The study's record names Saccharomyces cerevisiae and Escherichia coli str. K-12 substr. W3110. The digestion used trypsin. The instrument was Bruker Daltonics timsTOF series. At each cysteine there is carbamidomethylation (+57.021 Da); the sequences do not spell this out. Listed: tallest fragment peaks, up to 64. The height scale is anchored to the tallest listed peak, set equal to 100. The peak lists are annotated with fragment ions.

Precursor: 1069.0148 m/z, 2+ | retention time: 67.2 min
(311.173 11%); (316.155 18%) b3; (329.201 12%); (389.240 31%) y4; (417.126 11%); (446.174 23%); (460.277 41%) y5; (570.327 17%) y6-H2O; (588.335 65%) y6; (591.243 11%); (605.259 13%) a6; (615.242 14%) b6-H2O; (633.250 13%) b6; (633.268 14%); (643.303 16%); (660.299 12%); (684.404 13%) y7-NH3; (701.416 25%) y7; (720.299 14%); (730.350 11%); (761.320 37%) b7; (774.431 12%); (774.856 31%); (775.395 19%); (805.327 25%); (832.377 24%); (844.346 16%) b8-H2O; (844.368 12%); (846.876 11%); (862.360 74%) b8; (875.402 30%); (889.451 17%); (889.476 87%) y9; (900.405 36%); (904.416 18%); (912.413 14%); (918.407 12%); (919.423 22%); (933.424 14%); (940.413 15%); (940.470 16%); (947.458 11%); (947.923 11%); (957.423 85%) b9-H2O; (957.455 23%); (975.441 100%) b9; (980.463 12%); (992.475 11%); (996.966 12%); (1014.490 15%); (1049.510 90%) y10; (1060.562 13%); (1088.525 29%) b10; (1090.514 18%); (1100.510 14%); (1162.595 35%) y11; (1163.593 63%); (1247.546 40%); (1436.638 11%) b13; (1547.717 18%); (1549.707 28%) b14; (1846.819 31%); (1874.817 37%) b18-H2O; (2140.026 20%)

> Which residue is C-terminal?
It is leucine or isoleucine (L/I).

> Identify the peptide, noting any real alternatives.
{"SDLMGEQTILCGMLQAGSLL": 0.99}

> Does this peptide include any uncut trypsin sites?
No, none.

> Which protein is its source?
Ketol-acid reductoisomerase (NADP(+)) (ilvC, P58256, Escherichia coli), residues 216 to 235.

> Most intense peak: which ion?
Identity of m/z 975.441: b9 - the first 9 residues (SDLMGEQTI), charge 1+.